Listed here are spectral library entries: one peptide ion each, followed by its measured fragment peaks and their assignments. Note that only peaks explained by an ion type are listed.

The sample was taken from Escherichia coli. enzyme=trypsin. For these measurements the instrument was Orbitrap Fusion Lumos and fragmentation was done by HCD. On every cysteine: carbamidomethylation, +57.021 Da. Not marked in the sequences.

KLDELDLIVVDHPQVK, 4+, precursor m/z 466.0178
171.150/9 [VV-28 internal]; 185.165/7 [IV-28 internal]; 199.144/4 [VV internal]; 199.181/5 [LI-28 internal]; 201.124/6 [LD-28 internal]; 213.160/5 [IV internal]; 225.099/2 [DH-28 internal]; 226.119/3 [PQ internal]; 227.176/4 [LI internal]; 229.119/6 [LD internal];
236.150/2 [y4^2]; 242.187/3 [b2]; 245.078/2 [DE internal]; 253.094/2 [DH internal]; 304.680/4 [y5^2]; 307.844/4 [y8^3]; 314.172/2 [VVD internal]; 325.188/3 [PQV internal]; 342.203/2 [LDL internal]; 345.539/5 [y9^3];
345.873/5 [y9^3 13C]; 352.162/3 [VDH internal]; 357.214/2 [b3]; 357.688/2 [b6^2]; 358.162/2 [LDE internal]; 362.194/7 [y6^2]; 383.234/4 [y10^3]; 402.723/3 [y7-18^2]; 411.728/27 [y7^2]; 414.231/2 [b7^2];
451.232/2 [VVDH internal]; 452.258/3 [y8-18^2]; 461.263/100 [y8^2]; 468.247/4 [b4-18]; 471.294/18 [y4]; 486.257/16 [b4]; 517.805/36 [y9^2]; 571.345/2 [a5]; 574.347/14 [y10^2]; 599.342/8 [b5];
608.354/10 [y5]; 631.861/16 [y11^2]; 686.376/2 [a6]; 696.359/4 [b6-18]; 714.370/50 [b6]; 723.381/17 [y6]; 799.459/3 [a7]; 809.443/4 [b7-18]; 822.449/16 [y7]; 827.453/39 [b7];
921.516/7 [y8]; 940.537/4 [b8]
Chance of being right: 99%

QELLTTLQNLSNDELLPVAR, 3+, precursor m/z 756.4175
175.120/4 [y1]; 221.643/6 [y4^2]; 243.110/3 [QN internal]; 246.157/6 [y2]; 258.109/5 [b2]; 317.111/3 [SND internal]; 354.167/4 [b3-17]; 371.194/8 [b3]; 442.279/100 [y4]; 446.154/4 [SNDE internal];
467.252/4 [b4-17]; 484.279/9 [b4]; 555.364/34 [y5]; 557.301/3 [y10^2]; 567.316/4 [b5-18]; 568.300/3 [b5-17]; 585.327/8 [b5]; 668.364/7 [b6-18]; 668.448/21 [y6]; 686.375/8 [b6];
734.895/5 [y13^2]; 750.413/3 [prec-18^3]; 750.745/10 [prec-17^3]; 781.449/8 [b7-18]; 797.491/15 [y7]; 799.459/11 [b7]; 892.485/3 [y16^2]; 909.507/5 [b8-18]; 912.519/17 [y8]; 927.518/10 [b8];
1023.551/4 [b9-18]; 1024.542/3 [b9-17]; 1026.562/22 [y9]; 1041.562/13 [b9]; 1096.570/7 [y10-17]; 1113.594/47 [y10]; 1137.623/5 [b10-17]; 1154.646/10 [b10]; 1226.679/5 [y11]; 1340.721/6 [y12];
1599.792/5 [b14]
Chance of being right: 99%